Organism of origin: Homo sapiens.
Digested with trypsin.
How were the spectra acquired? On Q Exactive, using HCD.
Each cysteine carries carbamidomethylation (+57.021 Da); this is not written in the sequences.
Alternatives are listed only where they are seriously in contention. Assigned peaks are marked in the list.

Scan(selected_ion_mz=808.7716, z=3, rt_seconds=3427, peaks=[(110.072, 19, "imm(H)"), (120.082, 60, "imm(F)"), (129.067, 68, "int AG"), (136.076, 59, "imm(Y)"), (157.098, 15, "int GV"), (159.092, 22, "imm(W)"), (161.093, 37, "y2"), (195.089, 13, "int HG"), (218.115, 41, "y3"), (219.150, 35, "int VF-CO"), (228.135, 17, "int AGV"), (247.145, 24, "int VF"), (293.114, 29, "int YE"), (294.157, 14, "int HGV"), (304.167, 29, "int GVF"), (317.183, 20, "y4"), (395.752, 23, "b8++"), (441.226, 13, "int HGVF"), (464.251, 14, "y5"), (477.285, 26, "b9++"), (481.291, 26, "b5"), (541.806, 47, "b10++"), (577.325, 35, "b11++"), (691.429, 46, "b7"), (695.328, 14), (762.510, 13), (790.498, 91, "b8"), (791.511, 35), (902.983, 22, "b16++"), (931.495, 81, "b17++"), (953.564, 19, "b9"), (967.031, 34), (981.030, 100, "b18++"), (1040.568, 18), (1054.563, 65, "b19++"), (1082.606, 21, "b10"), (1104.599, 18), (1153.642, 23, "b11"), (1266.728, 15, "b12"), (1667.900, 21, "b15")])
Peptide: RPAGVPLVYEALSWQHGVFVGAA [99%]
Molecular formula: C114H170N30O29
Calculated mass: 2423.2750 Da
Matched intensity: 90%
Protein match: Phosphoenolpyruvate carboxykinase, cytosolic [GTP] (PCK1, P35558)
Position in protein: 437-459
Protein's organism: Homo sapiens
Precursor neutral mass: 2423.293 Da
Termini: one end was not made by the enzyme